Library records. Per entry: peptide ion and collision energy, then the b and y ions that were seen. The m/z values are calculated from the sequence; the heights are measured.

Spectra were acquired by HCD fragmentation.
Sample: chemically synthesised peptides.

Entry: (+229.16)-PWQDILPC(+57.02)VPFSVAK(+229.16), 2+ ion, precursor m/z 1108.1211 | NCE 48
327.223	3	b1
376.276	21	y1
447.313	19	y2
513.302	15	b2
546.381	5	y3
633.413	5	y4
641.361	12	b3
756.388	100	b4
780.482	1	y5
869.472	13	b5
877.534	8	y6
982.556	6	b6

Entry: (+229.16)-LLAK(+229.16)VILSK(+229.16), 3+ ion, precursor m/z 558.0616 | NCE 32
343.254	30	b1
376.276	21	y1
442.820	33	b4^2
456.338	15	b2
463.308	37	y2
492.355	67	b5^2
527.375	7	b3
548.897	100	b6^2
573.405	15	y6^2
576.392	63	y3
605.439	45	b7^2
608.923	29	y7^2
648.955	12	b8^2
665.465	70	y8^2
689.476	30	y4
788.544	10	y5

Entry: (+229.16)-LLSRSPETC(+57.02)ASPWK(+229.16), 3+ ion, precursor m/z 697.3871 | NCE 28
330.208	53	y3^2
343.254	23	b1
350.239	16	b4^2
373.724	11	y4^2
376.276	38	y1
393.755	17	b5^2
456.338	4	b2
506.803	32	b7^2
557.327	6	b8^2
562.355	20	y2
637.342	20	b9^2
659.408	100	y3
672.861	39	b10^2
716.377	100	b11^2
746.440	28	y4
764.903	3	b12^2
817.477	11	y5
817.912	3	y12^2
857.943	8	b13^2
874.454	20	y13^2
977.508	4	y6
1078.555	7	y7
1304.651	3	y9
1431.746	5	b11

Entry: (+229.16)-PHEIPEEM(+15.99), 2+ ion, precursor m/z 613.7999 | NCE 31
166.053	28	y1
295.096	14	y2
353.708	9	b4^2
402.234	2	b5^2
424.138	1	y3
464.282	8	b2
466.756	5	b6^2
521.191	62	y4
531.277	9	b7^2
593.324	66	b3
634.275	3	y5
706.409	100	b4
803.461	3	b5
932.504	13	b6
1061.547	7	b7

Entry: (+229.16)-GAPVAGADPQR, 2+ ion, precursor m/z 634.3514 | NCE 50
175.119	56	y1
287.192	36	b1
303.178	5	y2
358.229	38	b2
400.230	100	y3
455.282	8	b3
554.350	15	b4
625.387	6	b5
682.409	8	b6
714.353	1	y7
753.446	1	b7
868.473	4	b8

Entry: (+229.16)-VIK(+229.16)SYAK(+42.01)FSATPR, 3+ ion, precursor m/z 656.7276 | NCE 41
175.119	44	y1
272.172	51	y2
329.239	100	b1
373.219	12	y3
400.294	21	b3^2
442.323	36	b2
443.810	25	b4^2
444.257	8	y4
525.342	46	b5^2
531.289	27	y5
560.860	45	b6^2
645.913	95	b7^2
678.357	23	y6
719.447	31	b8^2
762.963	19	b9^2
763.930	21	y11^2
820.472	19	y12^2
848.462	19	y7
886.613	5	b4
897.532	7	b12^2
919.500	21	y8
1049.676	5	b5
1082.563	11	y9
1120.713	4	b6
1169.595	29	y10